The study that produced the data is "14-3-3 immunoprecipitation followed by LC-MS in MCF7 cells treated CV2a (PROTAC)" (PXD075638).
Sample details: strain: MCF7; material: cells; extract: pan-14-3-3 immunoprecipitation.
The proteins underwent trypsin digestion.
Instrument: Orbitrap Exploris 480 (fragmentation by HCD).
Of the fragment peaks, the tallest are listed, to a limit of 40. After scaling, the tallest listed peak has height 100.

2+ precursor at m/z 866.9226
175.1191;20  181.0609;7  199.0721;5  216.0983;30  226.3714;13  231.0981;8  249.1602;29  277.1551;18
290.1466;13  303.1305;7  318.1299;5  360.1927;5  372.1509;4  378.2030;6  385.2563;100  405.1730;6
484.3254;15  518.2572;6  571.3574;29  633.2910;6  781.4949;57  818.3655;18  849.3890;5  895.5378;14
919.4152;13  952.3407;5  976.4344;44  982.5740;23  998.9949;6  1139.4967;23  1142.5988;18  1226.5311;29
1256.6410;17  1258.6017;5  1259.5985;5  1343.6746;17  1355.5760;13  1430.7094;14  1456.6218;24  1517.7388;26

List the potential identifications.
SQSSSNC[+57.0215]SNPISVPLR (near certain, 99%)

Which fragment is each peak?
175.1191 = y1; 199.0721 = b2-NH3; 216.0983 = b2; 303.1305 = b3; 372.1509 = b4-H2O; 385.2563 = y3; 484.3254 = y4; 571.3574 = y5; 781.4949 = y7; 895.5378 = y8; 952.3407 = b9; 982.5740 = y9; 1142.5988 = y10; 1256.6410 = y11; 1343.6746 = y12; 1430.7094 = y13; 1517.7388 = y14
Probably mixed in: YLTESYGTGQDIDDR, charge 2, m/z 866.88; its peaks: 277.1551 = b2; 290.1466 = y2; 378.2030 = b3; 405.1730 = y3; 518.2572 = y4; 818.3655 = y7; 919.4152 = y8; 976.4344 = y9; 1139.4967 = y10; 1226.5311 = y11; 1355.5760 = y12; 1456.6218 = y13